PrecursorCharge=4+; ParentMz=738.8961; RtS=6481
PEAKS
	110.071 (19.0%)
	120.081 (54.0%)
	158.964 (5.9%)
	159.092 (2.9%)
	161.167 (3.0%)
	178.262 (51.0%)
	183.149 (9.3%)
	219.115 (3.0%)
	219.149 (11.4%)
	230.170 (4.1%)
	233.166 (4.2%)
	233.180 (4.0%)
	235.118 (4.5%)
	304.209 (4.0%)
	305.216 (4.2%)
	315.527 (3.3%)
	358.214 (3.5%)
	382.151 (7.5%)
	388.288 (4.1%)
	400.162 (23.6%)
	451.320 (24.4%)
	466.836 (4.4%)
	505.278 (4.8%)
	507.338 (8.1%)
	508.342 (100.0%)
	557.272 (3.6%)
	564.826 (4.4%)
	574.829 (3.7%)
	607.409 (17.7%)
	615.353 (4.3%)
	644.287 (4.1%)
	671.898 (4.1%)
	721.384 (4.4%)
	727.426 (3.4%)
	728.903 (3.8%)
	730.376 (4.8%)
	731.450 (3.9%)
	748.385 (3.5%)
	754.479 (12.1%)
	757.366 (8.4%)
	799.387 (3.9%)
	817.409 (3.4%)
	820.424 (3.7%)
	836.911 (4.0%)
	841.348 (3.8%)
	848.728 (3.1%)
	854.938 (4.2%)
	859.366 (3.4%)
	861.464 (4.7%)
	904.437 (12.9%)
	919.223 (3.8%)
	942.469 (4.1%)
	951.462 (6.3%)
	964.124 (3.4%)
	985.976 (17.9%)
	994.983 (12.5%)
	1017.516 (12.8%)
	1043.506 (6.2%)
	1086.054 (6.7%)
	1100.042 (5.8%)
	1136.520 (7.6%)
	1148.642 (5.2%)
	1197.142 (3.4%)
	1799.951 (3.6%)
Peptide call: FDHPFLFIIFEEHTQSPIFVGK[+304.2071]
How sure: 50%
Lower-ranked matches: FDHPFLFIIFEEHTQSPLFVGK[+304.2071] [50%]
The sequence fits with Ile and with Leu.
Precursor neutral mass: 2951.555 Da
Fragment annotation for the first candidate: [(110.071, "imm. H"), (120.081, "imm. F"), (235.118, "int. HP"), (304.209, "y3^2"), (305.216, "cleaved tag"), (358.214, "int. PFL"), (382.151, "b3-H2O"), (400.162, "b3"), (451.320, "y1"), (505.278, "int. PFLF"), (508.342, "y2"), (607.409, "y3"), (644.287, "b5"), (731.450, "int. PFLFII"), (754.479, "y4"), (757.366, "b6"), (836.911, "b13^2"), (904.437, "b7"), (942.469, "b15-H2O^2"), (951.462, "b15^2"), (985.976, "b16-H2O^2"), (994.983, "b16^2"), (1017.516, "b8"), (1043.506, "b17^2"), (1100.042, "b18^2")]

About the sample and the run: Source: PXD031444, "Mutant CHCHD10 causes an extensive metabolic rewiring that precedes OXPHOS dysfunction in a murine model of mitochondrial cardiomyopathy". Organism(s): Mus musculus. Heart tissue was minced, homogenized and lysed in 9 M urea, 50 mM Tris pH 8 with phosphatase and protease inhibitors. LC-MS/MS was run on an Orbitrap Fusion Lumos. Experimental condition: material: heart. Enzyme used for proteolysis: trypsin. Note that the data were acquired on Orbitrap Fusion Lumos with HCD fragmentation.